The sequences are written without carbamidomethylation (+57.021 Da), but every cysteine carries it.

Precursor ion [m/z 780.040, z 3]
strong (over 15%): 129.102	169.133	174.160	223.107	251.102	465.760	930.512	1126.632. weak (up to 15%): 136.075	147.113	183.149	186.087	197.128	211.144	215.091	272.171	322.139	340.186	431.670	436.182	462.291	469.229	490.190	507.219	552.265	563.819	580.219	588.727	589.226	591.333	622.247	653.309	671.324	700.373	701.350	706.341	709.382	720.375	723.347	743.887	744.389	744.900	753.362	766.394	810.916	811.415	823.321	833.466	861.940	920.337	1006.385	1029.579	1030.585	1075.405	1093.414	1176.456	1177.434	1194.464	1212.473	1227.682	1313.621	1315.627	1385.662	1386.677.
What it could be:
* SYANADNSGGSSTPVPLEETTIK, high, 99%
Theoretical neutral mass: 2337.0972 Da
Protein match: Probable circularly permuted 1,3-beta-glucanase TOS1 (TOS1, A0A1D8PJA8)
Organism: Candida albicans
Observed mass: 2337.098 Da
Cleavage: one end was not made by the enzyme
Peaks accounted for:
y1	147.11
y4	462.29
y5	591.33
y6	720.38
y7	833.47
y8	930.51
y8(2+)	465.76
y9	1029.58
y10	1126.63
y10(2+)	563.82
y11	1227.68
b2	251.10
b3	322.14
b4	436.18
b5	507.22
b6	622.25
b8	823.32
b13	1212.47
y1-H2O	129.10
b5-NH3	490.19
b10-NH3	920.34
b11-H2O	1006.39
b12-H2O	1093.41
b13-H2O	1194.46
a2	223.11
int. PV-CO	169.13
int. PL-CO	183.15
int. AN	186.09
int. PV	197.13
int. PL	211.14
int. PLE	340.19
int. PLEE	469.23
int. PLEETT	671.32
Y immonium	136.08
y9 iso1	1030.59

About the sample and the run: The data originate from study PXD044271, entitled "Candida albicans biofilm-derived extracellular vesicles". This one is from Candida albicans. Sample conditions: strain: SC5314; material: biofilm-derived extracellular vesicles; medium: RPMI 1640 with HEPES; time: 48 h biofilm growth. Digestion: trypsin. Recorded on Q Exactive HF.